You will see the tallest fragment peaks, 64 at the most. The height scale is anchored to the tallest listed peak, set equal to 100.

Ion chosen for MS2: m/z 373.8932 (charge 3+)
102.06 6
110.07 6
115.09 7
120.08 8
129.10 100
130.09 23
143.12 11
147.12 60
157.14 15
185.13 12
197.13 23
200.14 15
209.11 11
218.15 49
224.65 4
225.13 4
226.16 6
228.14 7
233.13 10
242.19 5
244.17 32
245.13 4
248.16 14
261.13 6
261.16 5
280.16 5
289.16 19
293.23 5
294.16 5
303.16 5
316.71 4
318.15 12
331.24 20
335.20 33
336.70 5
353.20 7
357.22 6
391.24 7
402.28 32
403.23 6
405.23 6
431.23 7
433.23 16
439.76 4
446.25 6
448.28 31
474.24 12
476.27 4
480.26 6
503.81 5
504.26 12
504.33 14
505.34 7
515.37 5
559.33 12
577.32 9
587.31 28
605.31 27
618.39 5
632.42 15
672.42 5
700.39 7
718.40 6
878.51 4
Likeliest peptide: (pyro)-ELAHATLAIAK
Chance of being right: 75%
Explained peaks:
102.06  immonium E
110.07  immonium H
129.10  y1-H2O
130.09  y1-NH3
147.12  y1
197.13  a2
200.14  y2-H2O
218.15  y2
225.13  b2
294.16  b6-H2O^2
303.16  b6^2
331.24  y3
357.22  internal-ATLA
402.28  y4
405.23  a4
433.23  b4
448.28  y9^2
476.27  a5
504.26  b5
515.37  y5
577.32  a6
587.31  b6-H2O
605.31  b6
700.39  b7-H2O
718.40  b7

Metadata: Protein cleavage by trypsin. For these measurements the instrument was Q Exactive HF-X and fragmentation was done by HCD.